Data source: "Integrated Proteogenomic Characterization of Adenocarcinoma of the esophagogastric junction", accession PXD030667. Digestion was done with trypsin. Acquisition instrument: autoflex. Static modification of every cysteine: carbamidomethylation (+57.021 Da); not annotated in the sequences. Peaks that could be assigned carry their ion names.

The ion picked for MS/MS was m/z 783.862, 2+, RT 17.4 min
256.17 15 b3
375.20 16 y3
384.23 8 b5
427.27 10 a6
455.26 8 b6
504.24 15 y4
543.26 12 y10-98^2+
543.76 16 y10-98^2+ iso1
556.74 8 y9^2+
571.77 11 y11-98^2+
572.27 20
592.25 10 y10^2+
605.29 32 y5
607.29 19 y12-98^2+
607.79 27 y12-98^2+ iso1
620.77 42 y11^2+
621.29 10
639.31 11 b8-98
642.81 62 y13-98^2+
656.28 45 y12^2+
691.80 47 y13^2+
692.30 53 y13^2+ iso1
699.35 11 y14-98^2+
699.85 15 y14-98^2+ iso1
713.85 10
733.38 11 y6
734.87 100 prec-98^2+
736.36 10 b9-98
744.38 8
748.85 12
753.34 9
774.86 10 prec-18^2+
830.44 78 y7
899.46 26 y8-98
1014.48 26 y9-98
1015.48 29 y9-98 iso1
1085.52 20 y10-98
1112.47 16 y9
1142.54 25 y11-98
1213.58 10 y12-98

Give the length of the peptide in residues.
Peptide length = 15 residues.

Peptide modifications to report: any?
Yes. What should be reported: phosphorylation on S8.

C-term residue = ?
Residue: arginine (R).

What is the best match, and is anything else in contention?
ALAAGADS(+79.97)PKTEEAR
Chance of being right: 0.99